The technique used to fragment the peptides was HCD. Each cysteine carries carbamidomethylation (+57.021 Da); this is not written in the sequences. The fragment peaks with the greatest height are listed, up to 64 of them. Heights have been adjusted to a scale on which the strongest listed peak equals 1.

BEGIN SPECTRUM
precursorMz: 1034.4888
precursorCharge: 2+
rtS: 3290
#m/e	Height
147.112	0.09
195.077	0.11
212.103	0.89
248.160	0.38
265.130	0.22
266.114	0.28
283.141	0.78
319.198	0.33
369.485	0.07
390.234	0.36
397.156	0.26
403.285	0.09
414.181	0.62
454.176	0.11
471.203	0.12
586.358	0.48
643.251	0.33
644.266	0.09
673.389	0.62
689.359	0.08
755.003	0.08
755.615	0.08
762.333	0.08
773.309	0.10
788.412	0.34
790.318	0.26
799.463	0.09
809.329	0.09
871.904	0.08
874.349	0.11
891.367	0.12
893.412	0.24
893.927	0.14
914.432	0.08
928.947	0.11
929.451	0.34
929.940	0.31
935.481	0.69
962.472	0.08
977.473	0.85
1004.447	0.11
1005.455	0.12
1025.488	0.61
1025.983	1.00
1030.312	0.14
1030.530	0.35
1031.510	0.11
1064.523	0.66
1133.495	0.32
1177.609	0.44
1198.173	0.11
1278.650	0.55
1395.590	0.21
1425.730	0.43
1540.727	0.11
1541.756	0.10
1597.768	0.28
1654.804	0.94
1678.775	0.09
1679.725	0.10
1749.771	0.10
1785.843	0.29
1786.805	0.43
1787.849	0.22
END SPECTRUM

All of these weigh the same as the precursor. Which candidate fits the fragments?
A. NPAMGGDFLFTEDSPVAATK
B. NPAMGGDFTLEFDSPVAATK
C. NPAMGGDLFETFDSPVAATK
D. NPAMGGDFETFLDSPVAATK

Candidate B, NPAMGGDFTLEFDSPVAATK.

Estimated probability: 99%
Matched peaks:
y1	147.112
b2-NH3	195.077
b2	212.103
y2	248.160
b3-H2O	265.130
b3-NH3	266.114
b3	283.141
y3	319.198
y4	390.234
b4-NH3	397.156
b4	414.181
b5-NH3	454.176
b5	471.203
y6	586.358
b7	643.251
y7	673.389
y8	788.412
b8	790.318
b9-NH3	874.349
b9	891.367
y17++	893.412
y18++	928.947
y9	935.481
y19++	977.473
b10	1004.447
b10 13C	1005.455
parent-H2O++	1025.488
parent-NH3++	1025.983
y10	1064.523
b11	1133.495
y11	1177.609
y12	1278.650
b13	1395.590
y13	1425.730
y15	1597.768
y16	1654.804
b17	1749.771
y17	1785.843